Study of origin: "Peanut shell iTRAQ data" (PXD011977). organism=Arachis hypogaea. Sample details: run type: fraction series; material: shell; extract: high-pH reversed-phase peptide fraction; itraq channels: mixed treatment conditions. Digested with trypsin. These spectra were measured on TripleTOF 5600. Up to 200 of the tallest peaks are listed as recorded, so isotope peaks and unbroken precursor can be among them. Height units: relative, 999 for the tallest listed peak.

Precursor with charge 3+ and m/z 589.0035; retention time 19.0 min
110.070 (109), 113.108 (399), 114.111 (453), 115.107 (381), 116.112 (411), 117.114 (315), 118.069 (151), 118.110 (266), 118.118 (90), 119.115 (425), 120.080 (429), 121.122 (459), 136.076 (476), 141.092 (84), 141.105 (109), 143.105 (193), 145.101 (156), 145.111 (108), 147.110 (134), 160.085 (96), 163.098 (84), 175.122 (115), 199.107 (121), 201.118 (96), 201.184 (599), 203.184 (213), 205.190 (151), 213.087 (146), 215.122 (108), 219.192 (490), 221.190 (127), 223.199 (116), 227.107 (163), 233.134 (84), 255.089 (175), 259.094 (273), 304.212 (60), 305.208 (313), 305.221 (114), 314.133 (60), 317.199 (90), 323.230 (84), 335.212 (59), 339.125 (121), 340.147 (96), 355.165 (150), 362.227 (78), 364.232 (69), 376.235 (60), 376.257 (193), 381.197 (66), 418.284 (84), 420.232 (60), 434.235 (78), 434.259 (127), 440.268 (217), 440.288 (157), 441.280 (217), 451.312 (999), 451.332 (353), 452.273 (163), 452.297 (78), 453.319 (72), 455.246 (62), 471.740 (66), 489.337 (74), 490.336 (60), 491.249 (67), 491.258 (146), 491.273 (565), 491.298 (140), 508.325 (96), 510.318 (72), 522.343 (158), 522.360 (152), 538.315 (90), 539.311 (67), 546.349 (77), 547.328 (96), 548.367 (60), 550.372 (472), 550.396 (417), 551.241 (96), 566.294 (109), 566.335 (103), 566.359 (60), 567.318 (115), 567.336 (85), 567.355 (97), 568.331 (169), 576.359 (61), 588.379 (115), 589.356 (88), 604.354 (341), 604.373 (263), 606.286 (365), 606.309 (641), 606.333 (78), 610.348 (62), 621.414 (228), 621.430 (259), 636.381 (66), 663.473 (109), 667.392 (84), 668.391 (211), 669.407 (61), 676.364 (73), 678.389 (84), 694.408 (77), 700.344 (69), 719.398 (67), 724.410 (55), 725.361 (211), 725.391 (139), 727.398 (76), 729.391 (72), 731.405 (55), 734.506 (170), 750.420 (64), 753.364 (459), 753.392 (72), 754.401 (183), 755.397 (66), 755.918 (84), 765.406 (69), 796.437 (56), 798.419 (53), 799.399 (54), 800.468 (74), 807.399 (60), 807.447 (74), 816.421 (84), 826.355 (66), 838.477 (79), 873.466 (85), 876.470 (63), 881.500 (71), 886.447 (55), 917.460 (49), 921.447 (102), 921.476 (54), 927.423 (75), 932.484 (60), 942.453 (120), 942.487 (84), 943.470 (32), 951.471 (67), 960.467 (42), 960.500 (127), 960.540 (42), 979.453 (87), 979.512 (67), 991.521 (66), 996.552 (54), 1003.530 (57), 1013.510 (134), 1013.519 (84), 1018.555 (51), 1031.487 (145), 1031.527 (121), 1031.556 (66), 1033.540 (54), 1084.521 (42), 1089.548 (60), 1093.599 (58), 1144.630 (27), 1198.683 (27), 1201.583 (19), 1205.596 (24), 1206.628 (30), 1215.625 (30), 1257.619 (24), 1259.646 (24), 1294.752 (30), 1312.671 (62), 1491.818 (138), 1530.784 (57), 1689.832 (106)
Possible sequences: {"[iTRAQ8plex]-ADLPDGSALAVK[iTRAQ8plex]": "secure, 99%"}
Mods: an iTRAQ 8-plex tag on the N-terminus and an iTRAQ 8-plex tag on K12
Cleavages seen: 10 of 11
Source protein: Protein kinase domain-containing protein (Ahy_A10g047765, A0A445B3K4)
Residues: 322-333
Species: Arachis hypogaea
Order not shown by the fragments: P4-D5
Ion assignments: reporter ion (113.108) | reporter ion (114.111) | reporter ion (115.107) | reporter ion (116.112) | reporter ion (117.114) | reporter ion (118.110) | reporter ion (118.118) | reporter ion (119.115) | reporter ion (121.122) | intact tag (305.208) | b1 (376.257) | y1 (451.312) | b2 (491.273) | y2 (550.396) | a3 (576.359) | b3 (604.354) | y3-NH3 (604.373) | y3 (621.430) | y4 (734.506) | b5-H2O (798.419) | b5 (816.421) | b6 (873.466) | b7-H2O (942.487) | b7 (960.500) | a8 (1003.530) | b8-H2O (1013.519) | b8 (1031.527) | b9 (1144.630) | b10 (1215.625)
Probable second peptide in the scan: [iTRAQ8plex]-FNYSSGQPAPESITDK[iTRAQ8plex] (4+, m/z 588.05): y3 (667.392) | b3 (729.391) | b6 (960.467) | y6 (996.552) | y7 (1093.599)